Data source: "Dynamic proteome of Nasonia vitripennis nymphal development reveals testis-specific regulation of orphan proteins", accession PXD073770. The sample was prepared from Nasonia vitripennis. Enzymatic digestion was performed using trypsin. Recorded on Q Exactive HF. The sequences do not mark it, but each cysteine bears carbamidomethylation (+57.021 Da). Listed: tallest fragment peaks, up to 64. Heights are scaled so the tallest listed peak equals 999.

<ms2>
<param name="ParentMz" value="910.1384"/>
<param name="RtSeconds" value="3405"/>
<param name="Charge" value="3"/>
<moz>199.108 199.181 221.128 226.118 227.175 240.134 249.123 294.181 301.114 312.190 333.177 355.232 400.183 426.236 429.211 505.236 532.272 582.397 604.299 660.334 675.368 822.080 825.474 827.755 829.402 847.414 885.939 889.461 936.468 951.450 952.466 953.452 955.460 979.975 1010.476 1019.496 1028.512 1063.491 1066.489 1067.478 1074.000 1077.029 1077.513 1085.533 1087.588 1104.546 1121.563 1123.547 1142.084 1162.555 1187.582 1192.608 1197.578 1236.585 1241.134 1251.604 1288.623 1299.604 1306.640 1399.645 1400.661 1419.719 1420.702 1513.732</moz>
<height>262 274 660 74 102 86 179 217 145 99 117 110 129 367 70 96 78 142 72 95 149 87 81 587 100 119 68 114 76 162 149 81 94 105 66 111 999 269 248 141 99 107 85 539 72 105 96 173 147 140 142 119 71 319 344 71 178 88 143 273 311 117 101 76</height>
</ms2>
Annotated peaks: 333.18 = y3; 532.27 = y5; 660.33 = y6; 951.45 = y8; 1066.49 = y9; 1236.59 = y11; 1399.65 = y12; 952.47 = y16²⁺; 1074.00 = y18²⁺; 1123.55 = y19²⁺; 1187.58 = y20²⁺; 1251.60 = y21²⁺; 227.18 = b2; 355.23 = b3; 582.40 = b5; 825.47 = b7; 889.46 = b15²⁺; 199.18 = a2
Putative IDs: {"IIQKVQDYVNKYGLDYQQAQGEK": "firm, 99%"}
Modified residues: none; Explained intensity: 25%; Backbone bonds with an ion: 12 of 22; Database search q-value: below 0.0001; Protein: Uncharacterized protein (A0A7M7G0T6); Organism: Nasonia vitripennis; Precursor neutral mass: 2727.393 Da; Residues whose order the peaks leave open: Q6-D7, Y8-K11, G13-L14, Y16-Q17, A19-Q20, G21-K23
Likely interfering peptide: TFPTINPSTGTVITHVSEGDKADVDK (3+), giving 249.12 = b2; 675.37 = y6; 847.41 = y8; 1063.49 = y10; 1162.56 = y11; 1400.66 = y13